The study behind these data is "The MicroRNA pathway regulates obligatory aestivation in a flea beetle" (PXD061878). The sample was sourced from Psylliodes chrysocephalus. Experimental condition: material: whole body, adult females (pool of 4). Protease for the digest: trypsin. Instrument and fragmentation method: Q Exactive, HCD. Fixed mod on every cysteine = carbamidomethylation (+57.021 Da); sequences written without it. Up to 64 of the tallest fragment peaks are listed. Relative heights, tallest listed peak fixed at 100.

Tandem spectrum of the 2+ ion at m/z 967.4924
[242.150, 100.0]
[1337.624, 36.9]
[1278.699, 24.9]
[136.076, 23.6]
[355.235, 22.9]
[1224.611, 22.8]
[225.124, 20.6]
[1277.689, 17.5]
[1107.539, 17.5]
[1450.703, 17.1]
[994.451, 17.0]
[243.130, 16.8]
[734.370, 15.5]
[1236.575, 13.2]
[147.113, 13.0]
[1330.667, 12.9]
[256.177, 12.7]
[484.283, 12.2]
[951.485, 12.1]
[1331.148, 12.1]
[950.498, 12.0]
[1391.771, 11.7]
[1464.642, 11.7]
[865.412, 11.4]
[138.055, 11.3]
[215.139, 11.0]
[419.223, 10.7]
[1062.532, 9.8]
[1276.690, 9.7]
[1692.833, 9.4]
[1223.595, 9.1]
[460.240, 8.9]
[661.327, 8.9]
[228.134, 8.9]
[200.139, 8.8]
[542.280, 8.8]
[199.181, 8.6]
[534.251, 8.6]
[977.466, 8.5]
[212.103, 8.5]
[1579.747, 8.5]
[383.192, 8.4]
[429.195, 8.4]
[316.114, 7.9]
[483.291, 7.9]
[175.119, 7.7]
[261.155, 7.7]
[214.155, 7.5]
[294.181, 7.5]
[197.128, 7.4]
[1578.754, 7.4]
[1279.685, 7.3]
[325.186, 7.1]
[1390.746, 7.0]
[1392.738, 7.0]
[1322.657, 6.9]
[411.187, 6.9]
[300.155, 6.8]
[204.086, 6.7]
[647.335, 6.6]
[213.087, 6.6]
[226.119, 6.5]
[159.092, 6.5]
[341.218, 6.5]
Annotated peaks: 147.11 [y1]; 197.13 [internal IT-H2O]; 214.16 [a2]; 215.14 [internal IT]; 225.12 [b2-NH3]; 242.15 [b2]; 261.16 [y2]; 355.24 [b3]; 419.22 [y4]; 534.25 [y5]; 647.34 [y6]; 734.37 [y7]; 865.41 [y8]; 994.45 [y9]; 1107.54 [y10]; 1236.58 [y11]; 1337.62 [y12]; 1450.70 [y13]; 1579.75 [y14]; 1692.83 [y15]
Sequence: LQIQ(+0.98)ITELEMSLDSANK
Probability correct: 0.98
Theoretical neutral mass: 1932.9714 Da; Share of listed intensity explained: 45%; Backbone bonds with an ion: 14 of 16; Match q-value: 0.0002; Source protein: Paramyosin (PSYICH_LOCUS13448, A0A9P0GES1); Residues: 547-563; Order taken from the database: L1-Q2, S14-A15